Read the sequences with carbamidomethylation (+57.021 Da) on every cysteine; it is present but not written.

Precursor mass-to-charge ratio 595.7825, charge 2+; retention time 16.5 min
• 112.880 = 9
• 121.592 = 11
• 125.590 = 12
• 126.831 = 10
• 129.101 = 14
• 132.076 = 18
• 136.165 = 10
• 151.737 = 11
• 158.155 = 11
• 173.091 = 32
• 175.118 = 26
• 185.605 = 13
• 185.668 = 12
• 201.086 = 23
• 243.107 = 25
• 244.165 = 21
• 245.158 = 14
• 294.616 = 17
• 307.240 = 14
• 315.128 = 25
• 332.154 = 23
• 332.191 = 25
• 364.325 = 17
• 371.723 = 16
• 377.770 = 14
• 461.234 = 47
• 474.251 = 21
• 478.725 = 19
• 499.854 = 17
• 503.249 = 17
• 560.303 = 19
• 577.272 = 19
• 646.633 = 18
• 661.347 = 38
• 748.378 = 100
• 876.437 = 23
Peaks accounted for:
mz,ion
129.101,y(1)-18
173.091,a(2)
201.086,b(2)
243.107,int NQ
315.128,b(3)
332.191,y(3)
461.234,y(4)
560.303,y(5)
661.347,y(6)
748.378,y(7)
876.437,y(8)
Rank 1: AENQSTVENAK
Confidence: near certain, 99%
Calculated monoisotopic mass: 1189.5575 Da
Mass error: -5.9 ppm
Share of listed intensity explained: 49%
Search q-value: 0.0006
Stretches of unproven order: A1-E2, N9-K11

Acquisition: For digestion, trypsin was used. The peptide ions were fragmented by HCD; the mass spectrometer was Orbitrap Fusion Lumos.